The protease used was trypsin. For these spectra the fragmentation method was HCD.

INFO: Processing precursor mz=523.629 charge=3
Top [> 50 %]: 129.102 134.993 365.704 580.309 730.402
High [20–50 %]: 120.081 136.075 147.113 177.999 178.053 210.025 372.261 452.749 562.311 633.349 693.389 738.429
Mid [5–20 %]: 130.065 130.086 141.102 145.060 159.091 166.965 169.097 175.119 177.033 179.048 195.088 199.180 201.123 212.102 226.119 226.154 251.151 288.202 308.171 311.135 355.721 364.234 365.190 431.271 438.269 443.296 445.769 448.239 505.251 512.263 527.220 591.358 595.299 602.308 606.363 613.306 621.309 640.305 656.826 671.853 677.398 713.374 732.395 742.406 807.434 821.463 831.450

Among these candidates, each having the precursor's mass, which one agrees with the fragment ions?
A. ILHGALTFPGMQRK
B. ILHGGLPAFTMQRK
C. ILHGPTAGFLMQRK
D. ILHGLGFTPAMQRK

Which one? D, ILHGLGFTPAMQRK.

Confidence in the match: firm, 99%
Matched peaks: 120.081 [imm F], 129.102 [y1-18], 130.086 [y1-17], 147.113 [y1], 199.180 [a2], 308.171 [internal LHG], 364.234 [b3], 365.190 [internal HGLG], 365.704 [y6^2], 431.271 [y3], 448.239 [y12^3], 562.311 [y4], 591.358 [b6], 633.349 [y5], 671.853 [y12^2], 713.374 [y6-17], 730.402 [y6], 738.429 [b7], 821.463 [b8-18], 831.450 [y7]